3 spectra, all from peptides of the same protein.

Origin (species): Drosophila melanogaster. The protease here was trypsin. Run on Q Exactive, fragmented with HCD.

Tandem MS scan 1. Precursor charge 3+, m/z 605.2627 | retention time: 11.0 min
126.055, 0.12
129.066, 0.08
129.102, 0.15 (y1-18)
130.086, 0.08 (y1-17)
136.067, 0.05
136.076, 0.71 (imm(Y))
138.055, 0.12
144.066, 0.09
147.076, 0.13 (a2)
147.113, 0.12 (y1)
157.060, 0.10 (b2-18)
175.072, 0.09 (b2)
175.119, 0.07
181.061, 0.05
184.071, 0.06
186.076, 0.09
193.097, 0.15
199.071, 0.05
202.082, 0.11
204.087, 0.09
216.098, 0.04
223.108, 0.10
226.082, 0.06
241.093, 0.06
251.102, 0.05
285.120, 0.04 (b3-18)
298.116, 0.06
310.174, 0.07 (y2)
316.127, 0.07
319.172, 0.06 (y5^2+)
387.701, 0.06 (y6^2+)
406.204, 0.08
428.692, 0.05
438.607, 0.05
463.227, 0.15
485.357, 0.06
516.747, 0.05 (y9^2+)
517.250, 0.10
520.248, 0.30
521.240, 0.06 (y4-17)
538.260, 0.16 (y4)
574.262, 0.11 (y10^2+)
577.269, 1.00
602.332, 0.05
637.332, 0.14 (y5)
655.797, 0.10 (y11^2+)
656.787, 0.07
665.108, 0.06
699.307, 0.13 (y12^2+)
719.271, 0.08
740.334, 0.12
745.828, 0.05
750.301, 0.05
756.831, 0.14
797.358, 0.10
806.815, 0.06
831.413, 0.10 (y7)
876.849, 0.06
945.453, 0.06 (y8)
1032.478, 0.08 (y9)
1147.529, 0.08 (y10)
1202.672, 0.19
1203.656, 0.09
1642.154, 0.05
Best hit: SSQNSYDSNGHVNNYK, confident, 99%

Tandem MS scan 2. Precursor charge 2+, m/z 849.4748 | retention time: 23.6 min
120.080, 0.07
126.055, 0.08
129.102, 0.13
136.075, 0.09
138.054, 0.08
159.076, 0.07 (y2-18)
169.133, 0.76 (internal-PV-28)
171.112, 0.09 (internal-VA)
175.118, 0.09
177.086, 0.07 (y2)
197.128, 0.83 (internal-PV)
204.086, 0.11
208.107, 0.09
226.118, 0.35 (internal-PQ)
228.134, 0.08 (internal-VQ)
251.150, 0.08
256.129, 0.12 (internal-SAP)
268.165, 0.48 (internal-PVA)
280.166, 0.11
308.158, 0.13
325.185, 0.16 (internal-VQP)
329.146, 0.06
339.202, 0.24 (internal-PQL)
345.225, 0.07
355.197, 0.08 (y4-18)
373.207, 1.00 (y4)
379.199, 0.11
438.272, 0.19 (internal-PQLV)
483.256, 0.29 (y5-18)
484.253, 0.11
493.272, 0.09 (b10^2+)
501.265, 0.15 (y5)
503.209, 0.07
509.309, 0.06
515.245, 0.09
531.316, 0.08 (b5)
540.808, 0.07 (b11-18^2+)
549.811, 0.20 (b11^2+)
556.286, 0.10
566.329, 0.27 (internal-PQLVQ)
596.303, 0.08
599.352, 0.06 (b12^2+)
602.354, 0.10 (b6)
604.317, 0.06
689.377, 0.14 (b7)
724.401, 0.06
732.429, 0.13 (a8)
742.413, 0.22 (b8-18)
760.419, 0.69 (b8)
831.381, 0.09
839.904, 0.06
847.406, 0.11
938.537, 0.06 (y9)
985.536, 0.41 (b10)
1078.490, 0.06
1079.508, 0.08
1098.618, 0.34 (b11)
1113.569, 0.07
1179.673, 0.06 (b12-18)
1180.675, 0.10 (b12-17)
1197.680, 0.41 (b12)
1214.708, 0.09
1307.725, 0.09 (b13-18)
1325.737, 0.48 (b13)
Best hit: KVTTTASAPQLVQPVAS, confident, 99%

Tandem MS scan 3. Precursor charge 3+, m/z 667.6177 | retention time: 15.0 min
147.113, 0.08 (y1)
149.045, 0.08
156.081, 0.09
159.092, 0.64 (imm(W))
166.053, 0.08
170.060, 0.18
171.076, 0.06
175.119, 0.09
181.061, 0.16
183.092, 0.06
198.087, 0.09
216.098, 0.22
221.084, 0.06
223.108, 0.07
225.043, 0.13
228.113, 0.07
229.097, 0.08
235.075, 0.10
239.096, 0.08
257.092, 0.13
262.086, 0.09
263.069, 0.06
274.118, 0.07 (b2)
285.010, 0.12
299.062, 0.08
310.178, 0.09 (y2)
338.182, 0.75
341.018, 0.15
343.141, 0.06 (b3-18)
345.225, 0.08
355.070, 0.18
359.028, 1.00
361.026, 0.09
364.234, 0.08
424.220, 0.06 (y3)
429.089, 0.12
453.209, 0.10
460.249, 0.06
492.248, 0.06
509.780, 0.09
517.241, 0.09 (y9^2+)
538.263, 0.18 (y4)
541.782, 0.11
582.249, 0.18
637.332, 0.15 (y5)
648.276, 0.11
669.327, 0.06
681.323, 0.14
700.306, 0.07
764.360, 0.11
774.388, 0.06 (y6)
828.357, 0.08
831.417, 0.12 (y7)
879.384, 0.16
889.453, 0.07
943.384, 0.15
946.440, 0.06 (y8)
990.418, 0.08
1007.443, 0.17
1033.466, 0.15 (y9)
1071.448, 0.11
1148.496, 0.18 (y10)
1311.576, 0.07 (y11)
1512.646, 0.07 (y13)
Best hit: WSSQNSYDSN(deam)GHVNNYK, confident, 99%

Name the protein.
Fondue, isoform B (fon, Q9VIX7).

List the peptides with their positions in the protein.
KVTTTASAPQLVQPVAS (287-303), WSSQNSYDSNGHVNNYK (522-538), SSQNSYDSNGHVNNYK (523-538).

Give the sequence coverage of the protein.
Covered residues: 34/577 (6%).